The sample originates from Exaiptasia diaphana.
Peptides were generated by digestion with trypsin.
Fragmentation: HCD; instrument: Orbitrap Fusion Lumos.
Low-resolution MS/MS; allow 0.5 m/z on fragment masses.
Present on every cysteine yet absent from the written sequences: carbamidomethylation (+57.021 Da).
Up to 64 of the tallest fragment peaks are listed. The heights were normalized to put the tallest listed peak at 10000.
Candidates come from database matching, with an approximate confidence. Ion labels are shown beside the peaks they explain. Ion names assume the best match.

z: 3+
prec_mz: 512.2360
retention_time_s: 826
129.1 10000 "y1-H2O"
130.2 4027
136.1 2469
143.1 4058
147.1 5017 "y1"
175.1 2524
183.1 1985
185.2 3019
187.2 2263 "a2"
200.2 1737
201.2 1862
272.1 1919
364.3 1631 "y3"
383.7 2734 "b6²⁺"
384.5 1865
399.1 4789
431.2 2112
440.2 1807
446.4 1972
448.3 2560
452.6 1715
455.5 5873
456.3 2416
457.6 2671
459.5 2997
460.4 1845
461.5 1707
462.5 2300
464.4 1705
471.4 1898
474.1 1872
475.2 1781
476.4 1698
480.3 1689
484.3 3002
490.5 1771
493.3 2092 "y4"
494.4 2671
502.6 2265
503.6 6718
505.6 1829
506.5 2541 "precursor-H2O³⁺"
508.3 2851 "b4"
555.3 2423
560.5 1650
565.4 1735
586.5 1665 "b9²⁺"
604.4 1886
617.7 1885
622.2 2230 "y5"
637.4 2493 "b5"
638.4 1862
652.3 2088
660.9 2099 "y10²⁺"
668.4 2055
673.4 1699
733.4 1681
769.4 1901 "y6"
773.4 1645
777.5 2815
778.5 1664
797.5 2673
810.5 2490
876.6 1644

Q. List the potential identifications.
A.
1) TLRHEEFEEGCK - high